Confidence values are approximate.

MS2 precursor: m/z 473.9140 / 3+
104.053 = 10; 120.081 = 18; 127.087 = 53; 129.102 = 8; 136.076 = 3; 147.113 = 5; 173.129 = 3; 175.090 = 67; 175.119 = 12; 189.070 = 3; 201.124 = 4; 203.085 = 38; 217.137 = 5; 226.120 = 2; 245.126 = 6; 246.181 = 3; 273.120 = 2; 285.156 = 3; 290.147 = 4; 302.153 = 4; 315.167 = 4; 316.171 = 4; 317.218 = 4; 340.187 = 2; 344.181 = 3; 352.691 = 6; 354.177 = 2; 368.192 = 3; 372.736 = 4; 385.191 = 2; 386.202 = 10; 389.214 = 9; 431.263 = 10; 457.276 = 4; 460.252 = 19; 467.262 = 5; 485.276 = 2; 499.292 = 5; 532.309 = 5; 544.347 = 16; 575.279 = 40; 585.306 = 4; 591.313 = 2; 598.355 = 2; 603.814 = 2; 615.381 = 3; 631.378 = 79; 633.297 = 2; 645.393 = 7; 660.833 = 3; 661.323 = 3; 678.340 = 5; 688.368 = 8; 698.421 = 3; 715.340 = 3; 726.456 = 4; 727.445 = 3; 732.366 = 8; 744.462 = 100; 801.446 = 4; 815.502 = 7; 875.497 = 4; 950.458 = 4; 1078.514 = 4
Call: VNKQDFLDAVDR (confidence 0.99)
Formula: C61H98N18O21 | Monoisotopic mass: 1418.7154 Da | Error: +3.4 ppm | Intensity explained: 21% | From protein: ATP-dependent zinc metalloprotease FtsH (ftsH, F0RAL5) | Residues: 425-436 | Protein's organism: Cellulophaga lytica | Neutral mass: 1418.720 Da | Termini: one end was not made by the enzyme
Fragment matches:
F immonium	120.081
y1	175.119
y2-NH3	273.120
y2	290.147
y3	389.214
y4	460.252
y5	575.279
b5	585.306
y10^2	603.814
y11^2	660.833
y6	688.368
b6-NH3	715.340
b6	732.366
y8	950.458
y9	1078.514

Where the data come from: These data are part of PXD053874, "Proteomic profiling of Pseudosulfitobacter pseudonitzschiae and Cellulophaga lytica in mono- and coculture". The study covers Cellulophaga lytica and Pseudosulfitobacter pseudonitzschiae. Experimental condition: material: cells from agar colonies; medium: RMAR agar (1.2% agar). Protease used: trypsin. The mass spectrometer used was Orbitrap Exploris 480, with HCD as the fragmentation method.